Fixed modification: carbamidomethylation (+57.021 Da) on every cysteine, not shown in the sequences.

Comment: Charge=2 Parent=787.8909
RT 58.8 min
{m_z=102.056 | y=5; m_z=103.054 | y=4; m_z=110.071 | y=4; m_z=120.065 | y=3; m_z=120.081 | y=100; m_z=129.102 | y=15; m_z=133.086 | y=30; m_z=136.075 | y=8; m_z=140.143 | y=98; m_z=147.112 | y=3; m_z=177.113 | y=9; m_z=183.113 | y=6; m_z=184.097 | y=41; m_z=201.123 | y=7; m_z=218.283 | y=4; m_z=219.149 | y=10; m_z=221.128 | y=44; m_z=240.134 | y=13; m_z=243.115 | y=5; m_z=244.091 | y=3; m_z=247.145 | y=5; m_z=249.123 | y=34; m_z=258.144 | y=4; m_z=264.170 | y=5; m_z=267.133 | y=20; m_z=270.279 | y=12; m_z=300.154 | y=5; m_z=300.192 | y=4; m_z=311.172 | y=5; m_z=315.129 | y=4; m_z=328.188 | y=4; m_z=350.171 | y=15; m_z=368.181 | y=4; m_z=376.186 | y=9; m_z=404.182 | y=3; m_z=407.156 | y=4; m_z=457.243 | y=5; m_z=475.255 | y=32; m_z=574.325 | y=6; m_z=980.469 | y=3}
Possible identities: {"VFK[Succinyl]VYNEAGVTFT": 0.99}
Molecular formula: C74H107N15O23; Calculated monoisotopic mass: 1573.7664 Da; Error: +0.5 ppm; Explained intensity: 52%; Backbone bonds with an ion: 7 of 12; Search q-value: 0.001; Source protein: Glutamate dehydrogenase 1, mitochondrial (Glud1, P26443); Protein positions: 546-558; Organism: Mus musculus; Measured neutral mass: 1573.767 Da
Fragment assignments: 102.056 y1-H2O, 120.065 y1, 120.081 immonium F, 136.075 immonium Y, 183.113 int. VT-H2O, 201.123 int. VT, 219.149 a2, 240.134 int. GVT-H2O, 244.091 int. NE, 247.145 b2, 249.123 y2-H2O, 258.144 int. GVT, 267.133 y2, 300.192 int. K[Succinyl]V-CO, 315.129 int. NEA, 328.188 int. K[Succinyl]V, 350.171 y3-H2O, 368.181 y3, 376.186 int. FK[Succinyl], 407.156 int. YNE, 457.243 b3-H2O, 475.255 b3, 574.325 b4, 980.469 b7

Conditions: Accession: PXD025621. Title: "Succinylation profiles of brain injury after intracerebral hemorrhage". Origin (species): Mus musculus. The sample: strain: C57BL/6; material: brain tissue; treatment: sham (saline injection); time: 3 days after surgery; extract: succinyllysine-enriched peptides. The protease here was trypsin. The peptide ions were fragmented by HCD; the mass spectrometer was Q Exactive HF.